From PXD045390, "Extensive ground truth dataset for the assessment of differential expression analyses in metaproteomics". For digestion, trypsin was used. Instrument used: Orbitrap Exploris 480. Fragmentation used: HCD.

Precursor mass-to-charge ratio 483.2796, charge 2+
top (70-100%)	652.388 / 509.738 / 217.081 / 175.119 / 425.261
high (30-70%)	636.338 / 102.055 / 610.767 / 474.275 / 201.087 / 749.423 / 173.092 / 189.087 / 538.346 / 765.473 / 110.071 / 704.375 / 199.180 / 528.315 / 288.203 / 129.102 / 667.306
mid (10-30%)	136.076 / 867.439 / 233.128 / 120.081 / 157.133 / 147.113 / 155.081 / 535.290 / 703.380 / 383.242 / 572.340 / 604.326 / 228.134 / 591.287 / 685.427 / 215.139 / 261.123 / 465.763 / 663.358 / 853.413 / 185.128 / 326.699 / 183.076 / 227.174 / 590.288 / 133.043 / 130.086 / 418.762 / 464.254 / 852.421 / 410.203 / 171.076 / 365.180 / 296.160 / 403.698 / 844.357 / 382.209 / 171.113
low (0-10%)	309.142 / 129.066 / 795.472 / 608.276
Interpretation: EALNIHLR
Estimated confidence: confident, 99%
Mods: none
Precursor mass error: -0.8 ppm
Explained intensity: 38%
Cleavages seen: 7 of 7
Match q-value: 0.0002
Fragment ions:
a1	102.06
Imm-H	110.07
a2	173.09
y1	175.12
b2-H2O	183.08
b2	201.09
y2	288.20
b3-H2O	296.16
y5++	326.70
y6++	383.24
b4-H2O	410.20
y7++	418.76
y3	425.26
parent-H2O++	474.28
y4	538.35
y5	652.39
y6	765.47
Apparently also in the isolation window: SEITAAM(+15.99)VK [z=2] - y1 147.11, b2 217.08, y4 464.25, y5 535.29, y6 636.34, y7 749.42